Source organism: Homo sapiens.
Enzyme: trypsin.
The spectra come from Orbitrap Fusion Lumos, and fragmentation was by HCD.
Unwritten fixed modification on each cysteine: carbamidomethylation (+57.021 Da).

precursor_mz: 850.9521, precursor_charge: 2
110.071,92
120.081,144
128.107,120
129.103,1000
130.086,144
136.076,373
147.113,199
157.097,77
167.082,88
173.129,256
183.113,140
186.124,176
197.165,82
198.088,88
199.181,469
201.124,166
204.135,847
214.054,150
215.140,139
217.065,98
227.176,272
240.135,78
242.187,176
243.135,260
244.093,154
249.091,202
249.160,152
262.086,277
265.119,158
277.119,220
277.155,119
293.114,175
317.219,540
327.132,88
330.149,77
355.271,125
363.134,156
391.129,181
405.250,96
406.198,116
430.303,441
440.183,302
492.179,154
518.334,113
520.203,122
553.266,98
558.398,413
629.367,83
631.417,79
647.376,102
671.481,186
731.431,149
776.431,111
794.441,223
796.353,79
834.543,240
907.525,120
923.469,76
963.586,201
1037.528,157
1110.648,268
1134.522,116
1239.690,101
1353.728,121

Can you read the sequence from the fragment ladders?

Given a precursor m/z of 850.9521 and a charge of 2+, the neutral mass equals 1699.890 Da.

y ions, from the C-terminus, starting at water plus a proton (19.018):
y1 147.113: +128.095 = K
y2 204.135: +57.022 = G
y3 317.219: +113.084 = L/I
y4 430.303: +113.084 = L/I
y5 558.398: +128.095 = K
y6 671.481: +113.083 = L/I
y7 834.543: +163.062 = Y
y8 963.586: +129.043 = E
y9 1110.648: +147.062 = F
y10 1239.690: +129.042 = E
y11 1353.728: +114.038 = N
From: last y ion; to: whole peptide (MH+); difference: 347.17 = a gap (residues unknown)

Combined: <347.17>NEFEYLKLLGK. These steps give only the mass of each gap. L stands for leucine or isoleucine, which have the same mass.

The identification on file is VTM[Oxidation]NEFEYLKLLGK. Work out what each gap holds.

Gap 347.17 -> VTM[Oxidation] (347.151)
The peptide's calculated mass is 1699.885 Da.

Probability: 0.99
Peaks accounted for:
m/z 147.113: y1
m/z 204.135: y2
m/z 317.219: y3
m/z 430.303: y4
m/z 558.398: y5
m/z 671.481: y6
m/z 834.543: y7
m/z 963.586: y8
m/z 1110.648: y9
m/z 1239.690: y10
m/z 1353.728: y11
m/z 201.124: b2
m/z 129.103: y1-H2O
m/z 130.086: y1-NH3
m/z 186.124: y2-H2O
m/z 183.113: b2-H2O
m/z 330.149: b3-H2O
m/z 173.129: a2
m/z 355.271: int. LKL
m/z 363.134: int. TM[Oxidation]N
m/z 391.129: int. M[Oxidation]NE
m/z 405.250: int. YLK
m/z 406.198: int. EYL
m/z 440.183: int. FEY
m/z 492.179: int. TM[Oxidation]NE
m/z 518.334: int. YLKL
m/z 520.203: int. NEFE
m/z 553.266: int. FEYL
m/z 120.081: imm. F
m/z 136.076: imm. Y